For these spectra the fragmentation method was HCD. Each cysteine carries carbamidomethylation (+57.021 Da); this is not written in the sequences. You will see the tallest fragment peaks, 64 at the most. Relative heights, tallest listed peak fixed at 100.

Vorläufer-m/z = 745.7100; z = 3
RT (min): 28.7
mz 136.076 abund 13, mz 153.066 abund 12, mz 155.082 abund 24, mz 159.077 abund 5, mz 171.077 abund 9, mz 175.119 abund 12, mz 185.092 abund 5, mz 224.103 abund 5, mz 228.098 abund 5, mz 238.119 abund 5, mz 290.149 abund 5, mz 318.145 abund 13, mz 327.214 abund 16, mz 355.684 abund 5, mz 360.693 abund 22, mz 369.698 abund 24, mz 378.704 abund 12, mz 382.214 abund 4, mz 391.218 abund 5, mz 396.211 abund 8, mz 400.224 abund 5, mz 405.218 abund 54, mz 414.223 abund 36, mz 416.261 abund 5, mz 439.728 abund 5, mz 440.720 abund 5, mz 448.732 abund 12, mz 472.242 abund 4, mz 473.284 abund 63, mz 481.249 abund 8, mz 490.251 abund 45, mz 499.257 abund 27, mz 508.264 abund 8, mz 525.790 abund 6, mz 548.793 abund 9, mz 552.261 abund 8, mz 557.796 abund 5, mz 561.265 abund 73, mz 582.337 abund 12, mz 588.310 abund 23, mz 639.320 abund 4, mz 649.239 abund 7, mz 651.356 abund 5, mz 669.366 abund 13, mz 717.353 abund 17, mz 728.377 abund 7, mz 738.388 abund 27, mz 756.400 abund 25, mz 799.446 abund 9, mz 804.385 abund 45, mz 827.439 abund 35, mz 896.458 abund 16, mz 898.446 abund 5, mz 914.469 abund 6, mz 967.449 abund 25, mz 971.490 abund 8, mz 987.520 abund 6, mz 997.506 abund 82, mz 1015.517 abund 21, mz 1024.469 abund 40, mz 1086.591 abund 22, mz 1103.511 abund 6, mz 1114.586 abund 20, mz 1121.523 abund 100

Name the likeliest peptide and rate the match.
VARPSASSASTVPGYSEDGGALR
Confidence: 90%

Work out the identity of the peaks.
y11 at 1121.52, b11-H2O at 997.51, y11^2 at 561.27, y5 at 473.28, b9-H2O^2 at 405.22, y8 at 804.39, y10 at 1024.47, b9^2 at 414.22, b9 at 827.44, b8-H2O at 738.39, b11-H2O^2 at 499.26, b8 at 756.40, y9 at 967.45, b8-H2O^2 at 369.70, internal PG at 155.08, y6 at 588.31, a12 at 1086.59, b11 at 1015.52, b12 at 1114.59, y7 at 717.35, b10-H2O at 896.46, b3 at 327.21, b7 at 669.37, immonium Y at 136.08, internal PGY at 318.15, y1 at 175.12, b10-H2O^2 at 448.73, b8^2 at 378.70, b6 at 582.34, b12-H2O^2 at 548.79, a9 at 799.45, b11^2 at 508.26, y11-H2O^2 at 552.26, b10 at 914.47, a11 at 987.52, y11-H2O at 1103.51, internal PS at 185.09, internal SA at 159.08, b7-H2O at 651.36, y4 at 416.26, b12^2 at 557.80

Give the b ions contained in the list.
b3, b6, b7, b8, b9, b10, b11 and b12.

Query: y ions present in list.
y1, y4, y5, y6, y7, y8, y9, y10 and y11.

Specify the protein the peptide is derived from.
WD repeat domain phosphoinositide-interacting protein 1 (WIPI1, Q5MNZ9), residues 385 to 407.

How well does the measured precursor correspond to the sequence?
The theoretical value, m/z 745.7049, yields a relative error of +6.9 ppm.